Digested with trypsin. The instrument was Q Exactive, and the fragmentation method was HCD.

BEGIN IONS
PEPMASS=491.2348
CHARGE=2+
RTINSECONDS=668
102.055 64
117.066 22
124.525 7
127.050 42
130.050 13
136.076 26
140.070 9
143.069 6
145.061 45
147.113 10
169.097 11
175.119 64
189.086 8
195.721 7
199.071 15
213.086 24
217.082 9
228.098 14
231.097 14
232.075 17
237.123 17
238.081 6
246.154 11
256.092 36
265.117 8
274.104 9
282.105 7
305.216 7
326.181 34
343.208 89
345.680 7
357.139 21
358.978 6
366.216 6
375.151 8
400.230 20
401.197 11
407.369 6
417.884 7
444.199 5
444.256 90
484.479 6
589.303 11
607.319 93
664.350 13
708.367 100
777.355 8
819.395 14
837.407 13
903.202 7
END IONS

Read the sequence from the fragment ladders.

Precursor at m/z 491.2348 and 2+, hence neutral mass 980.455 Da.

y fragments, read from the C-terminus, starting with one water and one proton (19.018):
y1 175.119: +156.101 = R
y2 246.154: +71.035 = A
y3 343.208: +97.054 = P
y4 444.256: +101.048 = T
y5 607.319: +163.063 = Y
y6 708.367: +101.048 = T
y7 837.407: +129.040 = E
The gap from the last y ion to the whole peptide (MH+) is 144.06, which corresponds to possibly G + S (order not shown)

b series, read from the N-terminus, beginning at a proton (1.007):
b2 145.061: +144.054 = possibly G + S (order not shown)
b3 274.104: +129.043 = E
b4 375.151: +101.047 = T

Putting the steps together: {144.054}ETYTPAR. This is not a full sequence.

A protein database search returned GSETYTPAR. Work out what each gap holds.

144.054 = GS (calculated 144.053)
Calculated mass 980.456 Da; observed 980.455 Da.

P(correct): 0.99
Peak labels: imm. E (102.06) | a2 (117.07) | b2-18 (127.05) | imm. Y (136.08) | b2 (145.06) | int. PA (169.10) | y1 (175.12) | int. SE-28 (189.09) | int. SE-18 (199.07) | int. ET-18 (213.09) | int. SE (217.08) | int. ET (231.10) | int. TY-28 (237.12) | y2 (246.15) | b3-18 (256.09) | int. TY (265.12) | b3 (274.10) | y3-17 (326.18) | y3 (343.21) | y6-18^2 (345.68) | b4-18 (357.14) | b4 (375.15) | y4 (444.26) | y5-18 (589.30) | y5 (607.32) | y6 (708.37) | y7-18 (819.40) | y7 (837.41)